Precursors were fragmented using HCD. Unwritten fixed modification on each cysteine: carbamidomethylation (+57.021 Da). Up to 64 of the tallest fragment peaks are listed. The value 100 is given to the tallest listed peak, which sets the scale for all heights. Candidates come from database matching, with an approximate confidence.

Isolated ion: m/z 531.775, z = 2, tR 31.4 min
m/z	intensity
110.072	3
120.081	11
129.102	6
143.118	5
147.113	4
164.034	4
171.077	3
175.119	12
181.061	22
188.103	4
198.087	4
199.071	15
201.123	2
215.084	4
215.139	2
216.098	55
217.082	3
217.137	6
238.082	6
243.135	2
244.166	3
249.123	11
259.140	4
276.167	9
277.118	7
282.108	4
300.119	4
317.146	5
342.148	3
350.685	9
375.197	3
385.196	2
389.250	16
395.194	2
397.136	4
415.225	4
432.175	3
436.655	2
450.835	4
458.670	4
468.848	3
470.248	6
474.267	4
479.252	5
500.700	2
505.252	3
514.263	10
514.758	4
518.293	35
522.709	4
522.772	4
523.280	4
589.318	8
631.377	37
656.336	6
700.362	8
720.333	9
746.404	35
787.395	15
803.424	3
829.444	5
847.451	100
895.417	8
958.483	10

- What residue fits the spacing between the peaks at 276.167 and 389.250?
  Peak-to-peak difference 113.083; matches leucine or isoleucine (L/I), residue mass 113.084.

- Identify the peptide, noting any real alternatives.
  SQTDIEITR (99%)

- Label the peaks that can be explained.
  175.119: y1
276.167: y2
389.250: y3
518.293: y4
631.377: y5
746.404: y6
847.451: y7
216.098: b2
317.146: b3
432.175: b4
259.140: y2-NH3
829.444: y7-H2O
415.225: y7-H2O²⁺
958.483: y8-NH3
479.252: y8-H2O²⁺
198.087: b2-H2O
199.071: b2-NH3
300.119: b3-NH3
188.103: a2
522.772: prec-H2O²⁺
215.139: IT internal
217.082: TD internal
243.135: IE internal

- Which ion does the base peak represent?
  The ion at m/z 847.451 is y7, corresponding to the last 7 residues (TDIEITR), charge 1+.

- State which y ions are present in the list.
  y1, y2, y3, y4, y5, y6 and y7.

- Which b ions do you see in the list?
  b2, b3 and b4.

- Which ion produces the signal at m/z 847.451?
  The signal at m/z 847.451 is annotated y7: the last 7 residues (TDIEITR), charge 1+.